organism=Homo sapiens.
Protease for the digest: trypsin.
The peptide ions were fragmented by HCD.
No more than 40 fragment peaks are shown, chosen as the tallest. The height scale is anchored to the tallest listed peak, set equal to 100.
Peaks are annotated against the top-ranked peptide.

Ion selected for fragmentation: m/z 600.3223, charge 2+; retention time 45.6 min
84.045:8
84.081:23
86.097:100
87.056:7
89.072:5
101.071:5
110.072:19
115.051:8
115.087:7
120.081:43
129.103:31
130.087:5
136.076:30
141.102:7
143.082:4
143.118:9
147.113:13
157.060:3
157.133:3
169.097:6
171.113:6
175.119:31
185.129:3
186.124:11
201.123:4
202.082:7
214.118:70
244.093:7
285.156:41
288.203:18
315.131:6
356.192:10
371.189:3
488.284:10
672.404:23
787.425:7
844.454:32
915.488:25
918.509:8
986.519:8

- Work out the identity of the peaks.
  y1 at 175.12, y2 at 288.20, y4 at 488.28, y6 at 672.40, y7 at 787.43, y8 at 844.45, y9 at 915.49, y10 at 986.52, b2 at 214.12, b3 at 285.16, b4 at 356.19, a2 at 186.12, int AA-CO at 115.09, int AA at 143.08, int LA-CO at 157.13, int LA at 185.13, int AGD at 244.09, int AAGD at 315.13, int DAIA at 371.19, E-H2O immonium at 84.05, L/I immonium at 86.10

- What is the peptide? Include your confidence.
  (carb)-GLAAGDAIAEIR
Probability: 0.99

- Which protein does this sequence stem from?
  Dual specificity protein phosphatase 23 (DUSP23, Q9BVJ7), residues 115 to 126.

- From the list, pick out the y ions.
  y1, y2, y4, y6, y7, y8, y9 and y10.